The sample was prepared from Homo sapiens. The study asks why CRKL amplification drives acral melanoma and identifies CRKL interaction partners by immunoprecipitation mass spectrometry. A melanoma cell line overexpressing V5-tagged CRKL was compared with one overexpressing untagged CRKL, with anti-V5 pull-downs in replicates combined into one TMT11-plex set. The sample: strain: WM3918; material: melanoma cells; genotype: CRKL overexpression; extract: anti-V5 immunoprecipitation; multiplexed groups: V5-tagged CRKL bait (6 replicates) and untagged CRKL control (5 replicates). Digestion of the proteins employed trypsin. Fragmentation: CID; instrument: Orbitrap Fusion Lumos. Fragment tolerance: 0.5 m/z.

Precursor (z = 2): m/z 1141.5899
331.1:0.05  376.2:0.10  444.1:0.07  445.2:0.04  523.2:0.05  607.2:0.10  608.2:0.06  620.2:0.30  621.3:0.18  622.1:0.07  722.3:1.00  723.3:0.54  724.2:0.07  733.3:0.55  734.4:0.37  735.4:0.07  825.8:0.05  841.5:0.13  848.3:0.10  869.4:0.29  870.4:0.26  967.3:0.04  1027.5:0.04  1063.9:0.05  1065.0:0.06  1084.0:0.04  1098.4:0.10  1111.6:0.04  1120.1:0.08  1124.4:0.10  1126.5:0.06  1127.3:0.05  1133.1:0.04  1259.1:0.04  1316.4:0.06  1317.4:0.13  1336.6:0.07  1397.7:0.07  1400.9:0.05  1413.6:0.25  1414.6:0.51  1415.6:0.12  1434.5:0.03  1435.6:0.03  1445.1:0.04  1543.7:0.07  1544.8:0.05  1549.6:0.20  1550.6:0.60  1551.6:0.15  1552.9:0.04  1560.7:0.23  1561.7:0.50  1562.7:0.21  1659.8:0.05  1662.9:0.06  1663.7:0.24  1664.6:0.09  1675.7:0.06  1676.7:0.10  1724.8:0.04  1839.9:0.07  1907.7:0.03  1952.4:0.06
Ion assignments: 376.2 [y1]; 523.2 [y2]; 620.2 [y3]; 733.3 [y4]; 848.3 [y5]; 1316.4 [y10]; 1413.6 [y11]; 1560.7 [y12]; 1675.7 [y13]; 331.1 [b1]; 444.1 [b2]; 607.2 [b3]; 722.3 [b4]; 869.4 [b5]; 1434.5 [b11]; 1549.6 [b12]; 1543.7 [y12-NH3]; 723.3 [b4 isotope]; 1435.6 [b11 isotope]; 1544.8 [y12-NH3 isotope]
Leading candidate: [+229.1629]-TLYDFPGNDAE[-18.0106]DLPFK[+229.1629] [low] / [+229.1629]-TLYDFPGND[-18.0106]AEDLPFK[+229.1629] [low]
Neutral mass: 2281.165 Da